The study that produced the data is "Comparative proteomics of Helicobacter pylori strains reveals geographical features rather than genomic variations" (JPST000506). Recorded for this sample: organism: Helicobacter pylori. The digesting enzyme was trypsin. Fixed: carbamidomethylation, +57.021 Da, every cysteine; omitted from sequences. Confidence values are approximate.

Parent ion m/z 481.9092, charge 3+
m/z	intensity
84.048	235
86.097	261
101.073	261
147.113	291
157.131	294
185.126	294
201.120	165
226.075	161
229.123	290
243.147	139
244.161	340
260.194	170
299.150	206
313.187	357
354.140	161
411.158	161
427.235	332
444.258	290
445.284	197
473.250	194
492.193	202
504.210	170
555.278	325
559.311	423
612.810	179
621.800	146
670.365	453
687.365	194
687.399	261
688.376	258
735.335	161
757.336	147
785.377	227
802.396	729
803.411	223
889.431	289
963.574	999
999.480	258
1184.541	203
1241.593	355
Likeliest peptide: ALQNQSDQNNAIK - 0.99
Elemental formula: C58H98N20O23
Calculated monoisotopic mass: 1442.7114 Da
Intensity explained: 50%
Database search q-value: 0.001
Neutral mass: 1442.706 Da
Order not fixed by the main ion series: A1-L2, N10-A11
Ions assigned: 86.097: imm(L/I), 147.113: y1, 157.131: a2, 185.126: b2, 260.194: y2, 313.187: b3, 427.235: b4, 445.284: y4, 555.278: b5, 559.311: y5, 621.800: y11-NH3²⁺, 687.365: y6, 757.336: b7, 785.377: y7-NH3, 802.396: y7, 889.431: y8, 999.480: y9-H2O, 1184.541: b11, 1241.593: y11-H2O